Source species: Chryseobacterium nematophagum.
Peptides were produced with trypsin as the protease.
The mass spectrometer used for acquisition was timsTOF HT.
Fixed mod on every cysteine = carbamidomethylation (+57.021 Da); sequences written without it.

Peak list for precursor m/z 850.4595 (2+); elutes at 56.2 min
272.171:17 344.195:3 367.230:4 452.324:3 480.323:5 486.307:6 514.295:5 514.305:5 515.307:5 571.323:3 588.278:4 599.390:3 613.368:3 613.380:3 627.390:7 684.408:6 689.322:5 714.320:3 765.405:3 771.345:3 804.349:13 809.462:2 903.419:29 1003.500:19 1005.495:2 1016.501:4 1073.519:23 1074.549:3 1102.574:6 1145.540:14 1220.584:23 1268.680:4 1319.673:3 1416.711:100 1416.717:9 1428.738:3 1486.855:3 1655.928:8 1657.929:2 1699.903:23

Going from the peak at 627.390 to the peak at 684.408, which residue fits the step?
A gap of 57.018 fits glycine (G), residue mass 57.021.

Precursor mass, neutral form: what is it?
The neutral mass is 1698.904 Da, from (m/z − 1.00728) × 2.

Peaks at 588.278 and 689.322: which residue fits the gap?
For a gap of 101.044, the match is threonine (T), with residue mass 101.048.

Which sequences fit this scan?
1) LGIPVFGIVDTNSDPR [99%]

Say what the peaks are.
mz,ion
272.171,y2
344.195,PVF internal
452.324,a5
480.323,b5
514.305,PVFGI internal
588.278,y5
599.390,a6
613.368,PVFGIV internal
627.390,b6
684.408,b7
689.322,y6
765.405,y14^2
804.349,y7
903.419,y8
1016.501,y9
1073.519,y10
1220.584,y11
1319.673,y12
1416.711,y13
1428.738,b14
1699.903,precursor

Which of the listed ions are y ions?
y2, y5, y6, y7, y8, y9, y10, y11, y12, y13 and y14.

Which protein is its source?
Small ribosomal subunit protein uS2 (rpsB, A0A3M7TK52), residues 179 to 194.

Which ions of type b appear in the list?
b5, b6, b7 and b14.

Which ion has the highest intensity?
The signal at m/z 1416.711 is annotated y13: the last 13 residues (PVFGIVDTNSDPR), charge 1+.